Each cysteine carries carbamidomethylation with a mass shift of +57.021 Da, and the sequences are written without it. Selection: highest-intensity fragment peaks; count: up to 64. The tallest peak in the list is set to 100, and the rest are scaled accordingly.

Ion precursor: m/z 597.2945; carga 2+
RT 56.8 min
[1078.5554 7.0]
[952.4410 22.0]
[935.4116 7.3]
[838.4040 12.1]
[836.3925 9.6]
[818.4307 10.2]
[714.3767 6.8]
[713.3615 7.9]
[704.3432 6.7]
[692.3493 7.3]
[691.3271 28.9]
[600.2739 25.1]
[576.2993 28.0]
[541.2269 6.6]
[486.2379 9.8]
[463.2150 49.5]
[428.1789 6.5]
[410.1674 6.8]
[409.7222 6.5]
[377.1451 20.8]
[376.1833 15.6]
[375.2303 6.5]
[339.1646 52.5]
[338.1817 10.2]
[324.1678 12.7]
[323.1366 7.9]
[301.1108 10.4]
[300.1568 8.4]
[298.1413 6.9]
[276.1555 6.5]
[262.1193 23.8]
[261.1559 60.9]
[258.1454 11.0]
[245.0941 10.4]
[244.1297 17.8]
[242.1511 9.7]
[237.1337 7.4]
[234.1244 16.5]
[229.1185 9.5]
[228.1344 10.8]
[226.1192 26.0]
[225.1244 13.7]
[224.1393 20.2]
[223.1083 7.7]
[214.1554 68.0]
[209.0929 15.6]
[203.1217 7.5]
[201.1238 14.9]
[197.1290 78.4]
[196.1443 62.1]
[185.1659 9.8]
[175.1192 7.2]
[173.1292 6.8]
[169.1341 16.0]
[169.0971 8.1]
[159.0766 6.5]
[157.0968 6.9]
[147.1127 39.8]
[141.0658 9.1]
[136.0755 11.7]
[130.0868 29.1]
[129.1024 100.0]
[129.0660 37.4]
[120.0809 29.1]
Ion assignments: y1 +K (147.1127) | y2 +N (261.1559) | y3 +D (376.1833) | y4 +S (463.2150) | y5 +I (576.2993) | y6 +D (691.3271) | y8 +NF (952.4410) | b2 +QI (242.1511) | y1-18 (129.1024) | y1-17 (130.0868) | y2-17 (244.1297) | y8-17 (935.4116) | b2-18 (224.1393) | b2-17 (225.1244) | b3-18 (338.1817) | b3-17 (339.1646) | b4-17 (486.2379) | b5-18 (600.2739) | b6-18 (713.3615) | a2 (214.1554) | internal IS-28 (173.1292) | internal IS (201.1238) | internal IN (228.1344) | internal DI (229.1185) | internal NF-28 (234.1244) | internal NF (262.1193) | internal NFD (377.1451) | imm. F (120.0809)
Peptide call: QINFDISDNK
How sure: 0.99
Calculated mass: 1192.5724 Da
Error: +1.7 ppm
Cleavages seen: 7 of 9
Precursor neutral mass: 1192.574 Da

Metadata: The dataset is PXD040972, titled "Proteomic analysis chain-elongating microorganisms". Digestion was done with trypsin. Spectra were acquired by HCD fragmentation; the instrument was Q Exactive.